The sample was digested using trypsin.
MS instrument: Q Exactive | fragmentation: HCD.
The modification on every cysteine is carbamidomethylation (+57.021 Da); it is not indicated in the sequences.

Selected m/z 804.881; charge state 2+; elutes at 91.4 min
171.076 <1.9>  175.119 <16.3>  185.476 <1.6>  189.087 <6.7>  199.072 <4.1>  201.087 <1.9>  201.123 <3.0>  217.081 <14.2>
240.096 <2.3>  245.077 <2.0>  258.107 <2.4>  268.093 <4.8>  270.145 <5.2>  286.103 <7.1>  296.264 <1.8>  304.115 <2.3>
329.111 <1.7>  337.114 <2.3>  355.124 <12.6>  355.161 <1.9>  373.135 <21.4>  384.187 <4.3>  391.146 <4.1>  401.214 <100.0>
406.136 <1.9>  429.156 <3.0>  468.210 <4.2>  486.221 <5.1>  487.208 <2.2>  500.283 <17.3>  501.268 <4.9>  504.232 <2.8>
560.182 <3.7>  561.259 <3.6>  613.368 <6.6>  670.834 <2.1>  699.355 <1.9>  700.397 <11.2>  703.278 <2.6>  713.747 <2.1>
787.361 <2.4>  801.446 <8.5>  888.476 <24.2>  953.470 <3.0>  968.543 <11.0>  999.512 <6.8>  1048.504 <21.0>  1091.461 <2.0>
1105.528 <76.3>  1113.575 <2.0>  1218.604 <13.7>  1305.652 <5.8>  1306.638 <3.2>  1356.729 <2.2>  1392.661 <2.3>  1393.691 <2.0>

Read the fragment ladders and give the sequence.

The 2+ precursor at m/z 804.881 corresponds to a neutral mass of 1607.747 Da.

y series, read from the C-terminus, starting from water plus a proton (19.018):
y1 175.119: +156.101 = R
y3 401.214: +226.095 = a mass that would fit E + P
y4 500.283: +99.069 = V
y5 613.368: +113.085 = L/I
y6 700.397: +87.029 = S
y7 801.446: +101.049 = T
y8 888.476: +87.030 = S
y9 1048.504: +160.028 = C(+57.02)
y10 1105.528: +57.024 = G
y11 1218.604: +113.076 = L/I
y12 1305.652: +87.048 = S
Difference between MH+ and the last y ion: 303.10 = a stretch that the mass alone does not identify

In the b series, reading runs from the N-terminus and begins at a proton (1.007):
b2 217.081: +216.074 = a mass that would fit D + T, or E + S
b3 304.115: +87.034 = S
b4 391.146: +87.031 = S
b5 504.232: +113.086 = L/I

Combined: [216.074]SSLGCSTSLV[226.095]R. These steps give only the mass of each gap. L is written for L/I.

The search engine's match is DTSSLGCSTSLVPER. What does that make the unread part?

DT accounts for the 216.074 gap (calc. 216.075).
PE accounts for the 226.095 gap (calc. 226.095).
Peptide mass: 1607.746 Da (calculated).

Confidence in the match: almost certain
Ions assigned: 401.21 y3, 1105.53 y10, 888.48 y8, 373.14 b4-H2O, 1048.50 y9, 500.28 y4, 175.12 y1, 217.08 b2, 1218.60 y11, 700.40 y6, 801.45 y7, 286.10 b3-H2O, 189.09 a2, 613.37 y5, 1305.65 y12, 486.22 b5-H2O, 384.19 y3-NH3, 199.07 b2-H2O, 391.15 b4, 201.12 SL internal, 504.23 b5, 703.28 b7-H2O, 304.12 b3, 1392.66 y13, 1091.46 b11-H2O, 406.14 GCST internal